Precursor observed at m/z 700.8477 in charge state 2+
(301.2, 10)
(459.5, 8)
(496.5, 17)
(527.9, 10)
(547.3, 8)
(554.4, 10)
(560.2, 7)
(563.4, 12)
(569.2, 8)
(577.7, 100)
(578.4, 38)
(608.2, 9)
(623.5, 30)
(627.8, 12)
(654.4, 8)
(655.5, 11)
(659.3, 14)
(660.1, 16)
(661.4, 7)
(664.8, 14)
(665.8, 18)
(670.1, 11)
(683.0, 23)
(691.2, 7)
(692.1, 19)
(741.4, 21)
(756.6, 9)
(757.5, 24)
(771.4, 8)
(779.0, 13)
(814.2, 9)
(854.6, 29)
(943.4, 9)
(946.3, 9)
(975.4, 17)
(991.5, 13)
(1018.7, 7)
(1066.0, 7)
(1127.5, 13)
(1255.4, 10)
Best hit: FVYHLSDLC(+47.98)KK [85%]
PTMs: trioxidation on C9 | Chemical formula: C63H97N15O19S | Calculated monoisotopic mass: 1399.6806 Da | Error: +0.2 ppm | Intensity explained: 32% | Cleavages seen: 6 of 10 | Source protein: Immunoglobulin J chain (JCHAIN, P01591) | Residues: 83-93 | Measured neutral mass: 1399.681 Da
Peak assignments: 577.7 y9++ | 741.4 y6+ | 692.1 p-H2O++ | 496.5 y8++ | 975.4 b8+ | 991.5 y8+ | 547.3 b4+ | 654.4 y5+

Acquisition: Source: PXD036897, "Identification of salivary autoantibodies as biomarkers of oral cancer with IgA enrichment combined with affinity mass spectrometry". Organism of origin: Homo sapiens. The protein sample was treated with trypsin for digestion. The instrument in this experiment was LTQ Orbitrap XL; ions were fragmented by CID. Fragment m/z values are accurate only to about 0.5.